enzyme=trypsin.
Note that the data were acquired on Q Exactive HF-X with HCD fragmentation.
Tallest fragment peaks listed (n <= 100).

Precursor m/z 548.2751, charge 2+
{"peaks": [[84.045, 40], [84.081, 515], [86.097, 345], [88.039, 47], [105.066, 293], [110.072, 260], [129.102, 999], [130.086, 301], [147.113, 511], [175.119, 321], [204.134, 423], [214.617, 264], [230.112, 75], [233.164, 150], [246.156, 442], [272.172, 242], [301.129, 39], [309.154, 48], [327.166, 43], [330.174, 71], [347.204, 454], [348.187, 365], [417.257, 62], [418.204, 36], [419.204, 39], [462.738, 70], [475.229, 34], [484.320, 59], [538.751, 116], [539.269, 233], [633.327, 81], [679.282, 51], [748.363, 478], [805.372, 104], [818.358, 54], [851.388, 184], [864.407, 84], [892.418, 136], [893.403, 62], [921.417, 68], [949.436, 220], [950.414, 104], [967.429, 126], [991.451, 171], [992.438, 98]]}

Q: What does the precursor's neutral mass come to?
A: M = (m/z − 1.00728) × 2 = 1094.536 Da.

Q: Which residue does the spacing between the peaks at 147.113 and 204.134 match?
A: The gap amounts to 57.021; the matching residue is glycine (G) at residue mass 57.021.

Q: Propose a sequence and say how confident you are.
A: FLRSEDGSGK (0.99)

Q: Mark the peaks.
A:
147.113,y1 +K
204.134,y2 +G
348.187,y4 +GS
679.282,y7 +SED
418.204,y8++ +R
417.257,b3 +FLR
633.327,b5 +SE
748.363,b6 +D
805.372,b7 +G
892.418,b8 +S
949.436,b9 +G
475.229,b9++
129.102,y1-H2O
130.086,y1-NH3
330.174,y4-H2O
818.358,y8-NH3
233.164,a2
539.269,prec-H2O++
84.045,Imm-E-H2O
84.081,Imm-K-NH3
86.097,Imm-L/I
88.039,Imm-D

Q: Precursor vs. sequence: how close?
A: Calculated m/z: 548.2751; error: 0.0 ppm.

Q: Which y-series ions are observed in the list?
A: y1, y2, y4, y7 and y8.